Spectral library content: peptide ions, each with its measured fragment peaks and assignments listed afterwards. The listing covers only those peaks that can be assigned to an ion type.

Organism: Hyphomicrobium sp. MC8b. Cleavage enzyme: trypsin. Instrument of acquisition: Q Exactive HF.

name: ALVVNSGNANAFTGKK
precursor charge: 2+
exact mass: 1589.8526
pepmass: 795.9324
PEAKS
185.128  1.00 "b(2)"
284.196  0.67 "b(3)"
157.133  0.48 "a(2)"
1208.596  0.45 "y(12)"
1094.552  0.37 "y(11)"
129.102  0.24 "y(1)-H2O"
1007.522  0.21 "y(10)"
147.112  0.20 "y(1)"
433.276  0.20 "y(4)"
1307.660  0.19 "y(13)"
1191.572  0.17 "y(12)-NH3"
580.345  0.17 "y(5)"
765.421  0.14 "y(7)"
332.229  0.12 "y(3)"
836.455  0.07 "y(8)"
950.495  0.07 "y(9)"
130.086  0.06 "y(1)-NH3"
651.382  0.06 "y(6)"
END
Confidence in the match: firm

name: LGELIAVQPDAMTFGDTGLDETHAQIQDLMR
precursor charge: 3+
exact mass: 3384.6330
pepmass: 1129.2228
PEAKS
427.255  1.00 "int(ELIA)"
974.507  0.76 "y(8)"
1727.847  0.75 "y(15)"
1341.659  0.63 "y(11)"
419.243  0.62 "y(3)"
1899.902  0.57 "y(17)"
1111.568  0.51 "y(9)"
775.415  0.45 "y(6)"
662.329  0.45 "y(5)"
1456.683  0.45 "y(12)"
1212.618  0.43 "y(10)"
1626.783  0.42 "y(14)"
903.476  0.42 "y(7)"
2046.969  0.33 "y(18)"
2148.028  0.26 "y(19)"
243.133  0.23 "int(EL)"
534.272  0.22 "y(4)"
1842.884  0.19 "y(16)"
298.211  0.19 "int(LIA)"
1569.746  0.15 "y(13)"
1324.631  0.15 "y(11)-NH3"
306.158  0.15 "y(2)"
864.423  0.14 "y(15)++"
356.218  0.14 "int(ELI)"
950.430  0.14 "y(17)++"
1074.490  0.14 "y(19)++"
1323.621  0.13 "y(11)-H2O"
1175.529  0.13 "y(21)++"
1023.978  0.12 "y(18)++"
END
Confidence in the match: firm

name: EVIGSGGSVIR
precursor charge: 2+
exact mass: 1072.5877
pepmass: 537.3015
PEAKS
732.399  1.00 "y(8)"
201.123  0.99 "a(2)"
86.097  0.94 "Imm-L/I"
845.485  0.46 "y(9)"
229.118  0.40 "b(2)"
588.348  0.29 "y(6)"
675.378  0.26 "y(7)"
175.119  0.22 "y(1)"
211.108  0.12 "b(2)-H2O"
714.389  0.10 "y(8)-H2O"
531.325  0.08 "y(5)"
171.113  0.08 "int(IG)"
357.697  0.07 "y(8)-H2O++"
324.191  0.04 "b(3)-H2O"
145.061  0.04 "int(GS)"
715.376  0.04 "y(8)-NH3"
288.203  0.03 "y(2)"
271.176  0.03 "y(2)-NH3"
474.299  0.03 "y(4)"
102.055  0.03 "a(1)"
301.150  0.02 "int(GGSV)"
158.092  0.02 "y(1)-NH3"
END
Confidence in the match: firm

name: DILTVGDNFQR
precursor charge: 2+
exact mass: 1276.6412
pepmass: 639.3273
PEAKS
201.123  1.00 "a(2)"
229.118  0.51 "b(2)"
736.336  0.48 "y(6)"
564.288  0.31 "y(4)"
936.452  0.31 "y(8)"
835.403  0.24 "y(7)"
175.119  0.19 "y(1)"
199.180  0.11 "int(IL-CO)"
197.128  0.11 "int(LT-H2O)"
215.139  0.10 "int(LT)"
425.240  0.10 "b(4)-H2O"
1049.532  0.08 "y(9)"
187.144  0.07 "int(LT-CO)"
342.201  0.06 "b(3)"
286.149  0.05 "y(2)-NH3"
679.309  0.05 "y(5)"
303.177  0.05 "y(2)"
547.263  0.04 "y(4)-NH3"
227.175  0.03 "int(IL)"
719.306  0.02 "y(6)-NH3"
450.245  0.02 "y(3)"
120.081  0.02 "Imm-F"
818.372  0.02 "y(7)-NH3"
158.091  0.02 "y(1)-NH3"
443.250  0.02 "b(4)"
918.441  0.01 "y(8)-H2O"
END
Confidence in the match: firm

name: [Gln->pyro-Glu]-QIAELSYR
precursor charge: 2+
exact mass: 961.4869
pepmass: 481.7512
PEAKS
86.097  1.00 "Imm-L/I"
175.119  0.48 "y(1)"
538.298  0.48 "y(4)"
425.214  0.45 "y(3)"
201.087  0.37 "int(AE)"
197.128  0.30 "a(2)"
102.055  0.27 "Imm-E"
136.076  0.23 "Imm-Y"
173.092  0.15 "int(AE-CO)"
667.340  0.13 "y(5)"
84.045  0.12 "a(1)"
158.092  0.11 "y(1)-NH3"
296.161  0.10 "b(3)"
223.108  0.10 "int(SY-CO)"
649.332  0.09 "y(5)-H2O"
338.182  0.09 "y(2)"
738.374  0.08 "y(6)"
321.157  0.08 "y(2)-NH3"
225.122  0.07 "b(2)"
112.087  0.06 "Imm-R-NH3"
408.189  0.05 "y(3)-NH3"
268.165  0.04 "a(3)"
251.102  0.03 "int(SY)"
END
Confidence in the match: firm